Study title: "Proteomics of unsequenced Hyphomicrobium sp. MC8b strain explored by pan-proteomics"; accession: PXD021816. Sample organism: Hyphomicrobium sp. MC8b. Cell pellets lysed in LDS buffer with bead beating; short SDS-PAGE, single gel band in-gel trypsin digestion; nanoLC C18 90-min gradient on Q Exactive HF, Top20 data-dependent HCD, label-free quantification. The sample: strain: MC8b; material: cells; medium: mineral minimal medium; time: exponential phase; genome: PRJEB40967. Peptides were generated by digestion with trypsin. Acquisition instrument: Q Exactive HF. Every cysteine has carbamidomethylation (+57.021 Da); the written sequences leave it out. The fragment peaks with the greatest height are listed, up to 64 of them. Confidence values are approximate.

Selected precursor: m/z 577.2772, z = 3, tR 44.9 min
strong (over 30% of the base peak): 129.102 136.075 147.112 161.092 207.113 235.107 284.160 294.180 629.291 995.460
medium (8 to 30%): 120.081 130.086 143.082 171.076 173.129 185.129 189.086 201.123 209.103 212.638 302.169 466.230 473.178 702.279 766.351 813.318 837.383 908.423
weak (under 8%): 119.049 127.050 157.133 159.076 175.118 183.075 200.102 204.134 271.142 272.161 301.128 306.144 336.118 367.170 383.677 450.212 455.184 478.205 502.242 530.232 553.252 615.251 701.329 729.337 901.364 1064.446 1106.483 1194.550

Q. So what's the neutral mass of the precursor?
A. In daltons, 1728.810, from (m/z − 1.00728) × 3.

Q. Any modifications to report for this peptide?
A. No modification to report.

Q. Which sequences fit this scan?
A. TSLAYAQSAAHYGDFK - 0.99

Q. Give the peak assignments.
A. 147.112: y1, 294.180: y2, 466.230: y4, 629.291: y5, 766.351: y6, 383.677: y6++, 837.383: y7, 908.423: y8, 995.460: y9, 1194.550: y11, 189.086: b2, 302.169: b3, 129.102: y1-H2O, 130.086: y1-NH3, 306.144: y5-H2O++, 1106.483: y10-NH3, 553.252: y10-H2O++, 171.076: b2-H2O, 284.160: b3-H2O, 161.092: a2, 143.082: int AA, 157.133: int LA-CO, 159.076: int SA, 173.129: int SL-CO, 185.129: int LA, 200.102: int AQ, 201.123: int SL, 207.113: int AY-CO, 209.103: int AH, 235.107: int AY, 272.161: int SLA, 301.128: int HY, 336.118: int YGD, 367.170: int SAAH, 473.178: int HYGD, 120.081: F immonium, 136.075: Y immonium

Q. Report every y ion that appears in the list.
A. y1, y2, y4, y5, y6, y7, y8, y9 and y11.

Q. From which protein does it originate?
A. Tetratricopeptide repeat-containing protein (SAMN04488557_2848, A0A1I7NQG7, Hyphomicrobium facile), residues 217 to 232.

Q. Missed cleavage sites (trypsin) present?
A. No site was missed.

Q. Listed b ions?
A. b2 and b3.